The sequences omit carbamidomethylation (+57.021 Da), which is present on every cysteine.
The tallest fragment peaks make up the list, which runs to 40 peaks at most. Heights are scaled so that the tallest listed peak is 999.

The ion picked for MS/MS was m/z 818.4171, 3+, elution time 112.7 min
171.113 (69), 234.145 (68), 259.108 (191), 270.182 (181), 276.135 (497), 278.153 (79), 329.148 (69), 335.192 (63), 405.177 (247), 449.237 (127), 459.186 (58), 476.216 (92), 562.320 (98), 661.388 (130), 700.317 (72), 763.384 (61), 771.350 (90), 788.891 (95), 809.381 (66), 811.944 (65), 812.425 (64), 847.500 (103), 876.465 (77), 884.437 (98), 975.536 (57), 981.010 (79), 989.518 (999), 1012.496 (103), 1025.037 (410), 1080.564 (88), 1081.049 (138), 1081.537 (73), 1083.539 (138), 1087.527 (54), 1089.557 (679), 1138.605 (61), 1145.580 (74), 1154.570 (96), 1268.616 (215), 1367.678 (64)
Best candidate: FQEAPEEGRASIYQSVVINTSK
Probability: 99%
PTMs: none
Theoretical neutral mass: 2452.2234 Da
Cleavages seen: 11 of 21
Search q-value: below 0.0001
From protein: Flavin-containing monooxygenase 5 (Fmo5, P97872)
Taxon: Mus musculus
Stretches of unproven order: F1-Q2, P5-E6, G8-I12, Y13-V16, S21-K22
Fragment matches:
171.113 69 unknown
234.145 68 y2
259.108 191 b2-NH3
270.182 181 unknown
276.135 497 b2
278.153 79 unknown
329.148 69 internal QEA
335.192 63 y3
405.177 247 b3
449.237 127 y4
459.186 58 b4-NH3
476.216 92 b4
562.320 98 y5
661.388 130 y6
700.317 72 unknown
763.384 61 unknown
771.350 90 unknown
788.891 95 unknown
809.381 66 unknown
811.944 65 y15++
812.425 64 unknown
847.500 103 unknown
876.465 77 y16++
884.437 98 unknown
975.536 57 unknown
981.010 79 y18-NH3++
989.518 999 y18++
1012.496 103 unknown
1025.037 410 y19++
1080.564 88 unknown
1081.049 138 y20-NH3++
1081.537 73 unknown
1083.539 138 unknown
1087.527 54 unknown
1089.557 679 y20++
1138.605 61 y10
1145.580 74 unknown
1154.570 96 unknown
1268.616 215 unknown
1367.678 64 unknown

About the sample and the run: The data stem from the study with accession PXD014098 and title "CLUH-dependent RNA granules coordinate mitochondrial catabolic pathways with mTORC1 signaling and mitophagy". Species sampled: Mus musculus. The study asks how the mRNA-binding protein CLUH organises mitochondrial metabolism in liver cells in response to nutrients. Label-free proteomics compared primary hepatocytes from liver-specific Cluh knockout mice and wild-type littermates, under basal glucose-rich medium and after 2 h of HBSS starvation. Experimental condition: material: primary hepatocytes; genotype: liver-specific Cluh knockout. Cleavage enzyme: trypsin. MS2 spectra: HCD, acquired on Q Exactive.